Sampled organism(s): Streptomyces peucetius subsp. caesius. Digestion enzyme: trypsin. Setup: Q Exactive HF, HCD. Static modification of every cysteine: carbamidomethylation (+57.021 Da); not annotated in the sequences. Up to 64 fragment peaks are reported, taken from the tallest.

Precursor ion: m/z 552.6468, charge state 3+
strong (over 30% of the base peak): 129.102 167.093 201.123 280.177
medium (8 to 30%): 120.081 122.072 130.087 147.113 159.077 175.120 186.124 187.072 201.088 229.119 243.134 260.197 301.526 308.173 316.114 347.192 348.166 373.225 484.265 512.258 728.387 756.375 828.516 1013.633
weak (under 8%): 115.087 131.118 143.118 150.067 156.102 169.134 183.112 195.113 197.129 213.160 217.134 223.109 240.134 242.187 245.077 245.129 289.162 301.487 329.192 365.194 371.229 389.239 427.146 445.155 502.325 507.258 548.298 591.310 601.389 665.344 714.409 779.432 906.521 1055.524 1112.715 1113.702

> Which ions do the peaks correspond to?
  147.11 y1 +K
  260.20 y2 +L
  389.24 y3 +E
  502.33 y4 +L
  601.39 y5 +V
  828.52 y7 +NL
  1013.63 y9 +GK
  1112.72 y10 +V
  714.41 y13^2+ +DAE
  229.12 b2 +VE
  1055.52 b10
  129.10 y1-H2O
  130.09 y1-NH3
  242.19 y2-H2O
  371.23 y3-H2O
  201.12 a2
  316.11 int. EDA
  445.16 int. EDAE

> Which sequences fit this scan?
VEDAEVGKNLVLELK
Assignment confidence: 0.99

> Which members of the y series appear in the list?
y1, y2, y3, y4, y5, y7, y9, y10 and y13.

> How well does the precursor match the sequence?
The m/z calculates to 552.6453, so the error is +2.7 ppm.

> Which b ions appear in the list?
b2 and b10.

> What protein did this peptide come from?
Small ribosomal subunit protein uS8 (rpsH, A0ABY6IA48), residues 51 to 65.